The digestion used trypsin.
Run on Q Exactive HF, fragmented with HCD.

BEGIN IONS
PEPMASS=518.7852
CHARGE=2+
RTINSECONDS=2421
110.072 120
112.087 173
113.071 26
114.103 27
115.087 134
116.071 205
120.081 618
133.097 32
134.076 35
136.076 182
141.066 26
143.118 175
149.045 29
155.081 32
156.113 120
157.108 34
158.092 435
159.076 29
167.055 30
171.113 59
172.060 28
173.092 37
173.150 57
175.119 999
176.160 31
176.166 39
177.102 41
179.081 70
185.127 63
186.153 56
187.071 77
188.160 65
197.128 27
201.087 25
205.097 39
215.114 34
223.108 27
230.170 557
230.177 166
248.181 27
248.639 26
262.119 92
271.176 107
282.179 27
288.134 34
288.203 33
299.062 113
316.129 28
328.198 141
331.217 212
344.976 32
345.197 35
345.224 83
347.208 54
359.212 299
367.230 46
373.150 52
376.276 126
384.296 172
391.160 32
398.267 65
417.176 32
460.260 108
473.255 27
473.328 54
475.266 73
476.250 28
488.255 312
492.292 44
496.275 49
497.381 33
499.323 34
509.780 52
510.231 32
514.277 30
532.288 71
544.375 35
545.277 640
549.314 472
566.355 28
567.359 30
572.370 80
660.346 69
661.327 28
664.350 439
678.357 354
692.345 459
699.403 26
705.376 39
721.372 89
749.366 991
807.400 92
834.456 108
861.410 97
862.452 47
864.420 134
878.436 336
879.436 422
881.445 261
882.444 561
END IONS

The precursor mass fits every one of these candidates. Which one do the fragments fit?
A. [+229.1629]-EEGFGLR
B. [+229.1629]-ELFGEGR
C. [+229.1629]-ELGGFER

A, peptide [+229.1629]-EEGFGLR. Matched b and y ions per candidate: 12 for A, 4 for B and 4 for C.

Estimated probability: 99%
Fragment assignments: 112.087 -> Imm-R-NH3 | 120.081 -> Imm-F | 143.118 -> int GL-CO | 157.108 -> y1-H2O | 158.092 -> y1-NH3 | 159.076 -> int EG-CO | 171.113 -> int GL | 175.119 -> y1 | 177.102 -> int GF-CO | 187.071 -> int EG | 205.097 -> int GF | 230.170 -> cleaved tag | 262.119 -> int GFG | 271.176 -> y2-NH3 | 288.203 -> y2 | 328.198 -> y3-NH3 | 331.217 -> a1 | 345.224 -> y3 | 359.212 -> b1 | 391.160 -> int EGFG | 460.260 -> a2 | 475.266 -> y4-NH3 | 488.255 -> b2 | 492.292 -> y4 | 509.780 -> p-H2O++ | 532.288 -> y5-NH3 | 545.277 -> b3 | 549.314 -> y5 | 660.346 -> y6-H2O | 661.327 -> y6-NH3 | 664.350 -> a4 | 678.357 -> y6 | 692.345 -> b4 | 721.372 -> a5 | 749.366 -> b5 | 834.456 -> a6 | 862.452 -> b6